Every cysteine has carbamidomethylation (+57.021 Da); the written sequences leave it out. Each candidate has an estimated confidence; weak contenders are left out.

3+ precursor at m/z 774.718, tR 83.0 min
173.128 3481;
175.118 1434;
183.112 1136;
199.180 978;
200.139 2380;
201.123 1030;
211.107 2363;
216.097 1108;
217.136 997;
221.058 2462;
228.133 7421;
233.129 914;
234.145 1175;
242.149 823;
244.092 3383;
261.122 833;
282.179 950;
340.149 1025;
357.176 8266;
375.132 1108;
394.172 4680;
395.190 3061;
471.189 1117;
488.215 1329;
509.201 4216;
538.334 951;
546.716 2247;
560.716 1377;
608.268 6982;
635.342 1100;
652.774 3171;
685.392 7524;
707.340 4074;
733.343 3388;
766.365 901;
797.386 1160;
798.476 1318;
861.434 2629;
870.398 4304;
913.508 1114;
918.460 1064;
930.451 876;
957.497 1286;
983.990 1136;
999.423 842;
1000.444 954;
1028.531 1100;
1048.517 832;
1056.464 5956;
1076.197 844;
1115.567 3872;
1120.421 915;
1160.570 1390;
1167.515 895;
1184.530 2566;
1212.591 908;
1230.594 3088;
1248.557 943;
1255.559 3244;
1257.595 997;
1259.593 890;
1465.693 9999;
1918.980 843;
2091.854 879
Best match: LNEMIGAKPLAQGEYVVDCSK (prob. 0.99)
Modified residues: only the fixed ones | Formula: C100H164N26O33S2 | Calculated mass: 2321.1396 Da | Matched intensity: 59% | Cleavages seen: 15 of 20 | Order taken from the database: L1-N2, G6-A7, P9-L10, G13-E14, S20-K21
Matched peaks: y13 = 1465.69; b3 = 357.18; b2 = 228.13; y5 = 608.27; y9 = 1056.46; y3 = 394.17; y7 = 870.40; y4 = 509.20; y6 = 707.34; y13^2+ = 733.34; int. NE = 244.09; y11 = 1255.56; y16^2+ = 861.43; y10 = 1184.53; a2 = 200.14; b2-17 = 211.11; b4 = 488.22; y2 = 234.15; y14^2+ = 797.39; b4-17 = 471.19; int. NE-28 = 216.10; int. NEM = 375.13; b3-17 = 340.15; int. PLA = 282.18; int. IGA = 242.15

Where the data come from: Taxon: Mytilus edulis. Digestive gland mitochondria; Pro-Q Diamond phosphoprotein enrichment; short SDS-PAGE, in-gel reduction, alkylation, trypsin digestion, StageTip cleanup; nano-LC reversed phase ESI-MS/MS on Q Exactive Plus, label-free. The sample: material: digestive gland mitochondria; extract: phosphoprotein enrichment; treatment: hypoxia-reoxygenation (10 min anoxia, 15 min reoxygenation). The digest was prepared with trypsin.